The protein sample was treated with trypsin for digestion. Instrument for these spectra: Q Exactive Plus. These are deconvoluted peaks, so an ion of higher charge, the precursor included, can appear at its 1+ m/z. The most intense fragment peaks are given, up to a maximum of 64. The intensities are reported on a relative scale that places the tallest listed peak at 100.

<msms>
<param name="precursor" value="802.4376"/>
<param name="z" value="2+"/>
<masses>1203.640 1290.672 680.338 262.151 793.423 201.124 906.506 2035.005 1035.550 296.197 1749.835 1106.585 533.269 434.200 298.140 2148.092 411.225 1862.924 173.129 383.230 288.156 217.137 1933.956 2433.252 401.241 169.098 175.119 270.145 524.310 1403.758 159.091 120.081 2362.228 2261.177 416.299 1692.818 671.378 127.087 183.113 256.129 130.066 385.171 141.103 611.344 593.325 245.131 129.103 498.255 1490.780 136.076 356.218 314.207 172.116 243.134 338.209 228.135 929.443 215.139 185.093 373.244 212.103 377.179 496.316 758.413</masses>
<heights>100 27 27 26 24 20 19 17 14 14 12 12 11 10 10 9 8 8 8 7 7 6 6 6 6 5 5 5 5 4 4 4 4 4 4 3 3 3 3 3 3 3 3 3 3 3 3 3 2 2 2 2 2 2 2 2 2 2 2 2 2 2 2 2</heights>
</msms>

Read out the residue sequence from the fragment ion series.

The 2+ precursor at m/z 802.4376 corresponds to a neutral mass of 1602.861 Da.

y-ion ladder, read starting at the C-terminus, from H2O plus a proton (19.018):
y1 175.119: +156.101 = R
y2 262.151: +87.032 = S
y3 377.179: +115.028 = D
y4 434.200: +57.021 = G
y5 533.269: +99.069 = V
y6 680.338: +147.069 = F
y7 793.423: +113.085 = L/I
y8 906.506: +113.083 = L/I
y9 1035.550: +129.044 = E
y10 1106.585: +71.035 = A
y11 1203.640: +97.055 = P
y12 1290.672: +87.032 = S
y13 1403.758: +113.086 = L/I
y14 1490.780: +87.022 = S
Intact peptide (MH+) less the final y ion: 113.09 = L/I

Reading the b ions from the N-terminus, with a proton (1.007) as the start:
b2 201.124: +200.117 = maybe L/I + S, or T + V; order not shown
b3 314.207: +113.083 = L/I
b4 401.241: +87.034 = S

Match: LSLSPAELLFVGDSR, calculated mass 1602.862 Da. The ladders do not distinguish L from I.

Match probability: 99%
Matched peaks:
  120.08 imm F
  141.10 int(PA-CO)
  169.10 int(PA)
  173.13 a2
  175.12 y1
  183.11 b2-H2O
  185.09 int(SP)
  201.12 b2
  215.14 int(EL-CO)
  243.13 int(EL)
  256.13 int(SPA)
  262.15 y2
  270.15 int(SLS-H2O)
  288.16 int(SLS)
  296.20 b3-H2O
  298.14 int(PAE)
  314.21 b3
  338.21 int(ELL-H2O)
  356.22 int(ELL)
  373.24 a4
  377.18 y3
  383.23 b4-H2O
  385.17 int(SPAE)
  401.24 b4
  411.23 int(PAEL)
  434.20 y4
  524.31 int(PAELL)
  533.27 y5
  671.38 int(PAELLF)
  680.34 y6
  793.42 y7
  906.51 y8
  1035.55 y9
  1106.59 y10
  1203.64 y11
  1290.67 y12
  1403.76 y13
  1490.78 y14